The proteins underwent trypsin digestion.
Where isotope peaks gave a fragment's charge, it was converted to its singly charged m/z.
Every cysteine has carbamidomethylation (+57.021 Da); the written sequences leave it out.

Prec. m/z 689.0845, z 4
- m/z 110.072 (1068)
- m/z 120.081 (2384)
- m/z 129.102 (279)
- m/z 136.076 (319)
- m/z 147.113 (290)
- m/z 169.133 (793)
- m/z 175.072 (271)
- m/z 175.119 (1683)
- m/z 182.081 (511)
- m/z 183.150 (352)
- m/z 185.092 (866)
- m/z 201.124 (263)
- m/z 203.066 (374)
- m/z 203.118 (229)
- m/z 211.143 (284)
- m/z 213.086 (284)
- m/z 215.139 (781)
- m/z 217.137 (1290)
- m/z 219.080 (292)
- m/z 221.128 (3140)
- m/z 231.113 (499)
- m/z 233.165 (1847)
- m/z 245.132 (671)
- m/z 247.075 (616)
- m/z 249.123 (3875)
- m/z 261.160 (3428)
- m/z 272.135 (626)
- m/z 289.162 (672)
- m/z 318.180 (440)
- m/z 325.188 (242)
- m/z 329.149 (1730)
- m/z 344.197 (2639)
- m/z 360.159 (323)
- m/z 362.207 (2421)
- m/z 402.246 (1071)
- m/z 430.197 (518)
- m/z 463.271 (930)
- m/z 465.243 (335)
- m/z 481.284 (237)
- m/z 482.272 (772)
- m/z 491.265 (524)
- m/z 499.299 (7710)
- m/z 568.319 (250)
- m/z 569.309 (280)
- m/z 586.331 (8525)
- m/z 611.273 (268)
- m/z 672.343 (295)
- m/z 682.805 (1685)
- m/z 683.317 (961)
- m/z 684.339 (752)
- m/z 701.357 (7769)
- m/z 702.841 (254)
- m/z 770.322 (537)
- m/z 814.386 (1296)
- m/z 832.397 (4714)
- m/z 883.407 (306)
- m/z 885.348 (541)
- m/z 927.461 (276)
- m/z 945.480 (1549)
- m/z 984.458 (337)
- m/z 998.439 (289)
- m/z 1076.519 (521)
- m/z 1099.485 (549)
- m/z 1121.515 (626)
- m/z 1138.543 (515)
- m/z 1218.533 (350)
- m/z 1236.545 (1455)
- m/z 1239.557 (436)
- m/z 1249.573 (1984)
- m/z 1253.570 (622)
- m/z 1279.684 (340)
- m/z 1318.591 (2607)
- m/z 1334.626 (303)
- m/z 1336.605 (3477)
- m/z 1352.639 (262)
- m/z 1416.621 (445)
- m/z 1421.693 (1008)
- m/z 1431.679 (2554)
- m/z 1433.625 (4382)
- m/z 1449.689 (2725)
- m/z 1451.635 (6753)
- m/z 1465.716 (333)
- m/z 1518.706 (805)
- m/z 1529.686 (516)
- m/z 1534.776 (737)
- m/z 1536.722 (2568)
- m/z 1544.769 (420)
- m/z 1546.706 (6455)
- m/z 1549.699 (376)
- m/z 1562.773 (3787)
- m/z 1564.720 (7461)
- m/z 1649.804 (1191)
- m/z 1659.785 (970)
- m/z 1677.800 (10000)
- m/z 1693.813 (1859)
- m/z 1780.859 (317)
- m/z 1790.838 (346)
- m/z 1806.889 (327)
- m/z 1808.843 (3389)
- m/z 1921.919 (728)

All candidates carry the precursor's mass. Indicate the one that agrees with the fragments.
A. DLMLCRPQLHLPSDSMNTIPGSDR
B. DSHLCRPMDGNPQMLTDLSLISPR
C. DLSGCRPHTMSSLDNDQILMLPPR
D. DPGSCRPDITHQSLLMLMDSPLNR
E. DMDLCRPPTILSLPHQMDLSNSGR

D, namely DPGSCRPDITHQSLLMLMDSPLNR. Matched ions (b and y): 2 for A, 2 for B, 1 for C, 21 for D and 2 for E.

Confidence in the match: 99%
Interpreted peaks: {"b15+": 1677.80, "y5+": 586.33, "y6+": 701.36, "y4+": 499.30, "b14+": 1564.72, "b13+": 1451.64, "b14-H2O+": 1546.71, "y7+": 832.40, "b13-H2O+": 1433.63, "b16+": 1808.84, "a14+": 1536.72, "b12++": 682.81, "y1+": 175.12, "y8+": 945.48, "b11+": 1236.55, "y7-H2O+": 814.39, "internal LM-CO": 217.14, "a15+": 1649.80, "y3+": 402.25, "Imm-H": 110.07, "b15-H2O+": 1659.79, "a2+": 185.09, "internal IT": 215.14, "y4-NH3+": 482.27, "b17+": 1921.92, "y2+": 289.16, "internal LM": 245.13, "y2-NH3+": 272.14, "internal MD": 247.08, "b10+": 1099.49, "b8+": 885.35, "b7+": 770.32, "y9+": 1076.52, "internal DS": 203.07, "internal PL-CO": 183.15, "b11-H2O+": 1218.53, "b16-H2O+": 1790.84, "internal LMD": 360.16, "a16+": 1780.86, "internal MD-CO": 219.08, "b9+": 998.44, "internal PL": 211.14, "b2+": 213.09, "y5-NH3+": 569.31, "internal DS-CO": 175.07, "internal SL": 201.12, "y5-H2O+": 568.32, "internal PLN": 325.19, "y4-H2O+": 481.28}